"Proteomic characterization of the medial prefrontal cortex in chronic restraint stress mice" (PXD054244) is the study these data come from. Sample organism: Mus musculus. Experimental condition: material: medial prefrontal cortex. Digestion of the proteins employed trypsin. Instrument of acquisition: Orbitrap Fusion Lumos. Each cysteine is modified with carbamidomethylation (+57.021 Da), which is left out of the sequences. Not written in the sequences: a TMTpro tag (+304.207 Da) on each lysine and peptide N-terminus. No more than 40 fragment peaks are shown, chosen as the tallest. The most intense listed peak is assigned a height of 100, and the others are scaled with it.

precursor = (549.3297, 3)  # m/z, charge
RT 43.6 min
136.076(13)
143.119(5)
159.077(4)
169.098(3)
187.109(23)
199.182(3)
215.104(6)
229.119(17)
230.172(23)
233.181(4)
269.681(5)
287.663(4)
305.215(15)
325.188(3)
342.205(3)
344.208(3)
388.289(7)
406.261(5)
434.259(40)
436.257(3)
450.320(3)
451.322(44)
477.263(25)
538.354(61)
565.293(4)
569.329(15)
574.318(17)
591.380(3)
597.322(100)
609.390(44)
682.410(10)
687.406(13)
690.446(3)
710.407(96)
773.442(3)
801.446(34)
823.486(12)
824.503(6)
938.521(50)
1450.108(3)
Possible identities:
- EYLIDVASK | 0.99
Mods: only the fixed ones
Formula: C63[13C]14H126N12[15N]4O22
Theoretical neutral mass: 1644.9584 Da
Precursor error: +5.4 ppm
Explained intensity: 77%
Backbone bonds with an ion: 8 of 8
Protein: Wolframin (Wfs1, P56695)
Location: 303-311
Observed mass: 1644.967 Da
Stretches of unproven order: none
Labelled peaks: imm. Y = 136.076, int. AS = 159.077, int. DV-CO = 187.109, int. DV = 215.104, int. ID = 229.119, y2++ = 269.681, cleaved tag = 305.215, int. LID = 342.205, a1 = 406.261, b1 = 434.259, y1 = 451.322, y2 = 538.354, a2 = 569.329, y3-H2O = 591.380, b2 = 597.322, y3 = 609.390, a3 = 682.410, y4-H2O = 690.446, b3 = 710.407, b4 = 823.486, b5 = 938.521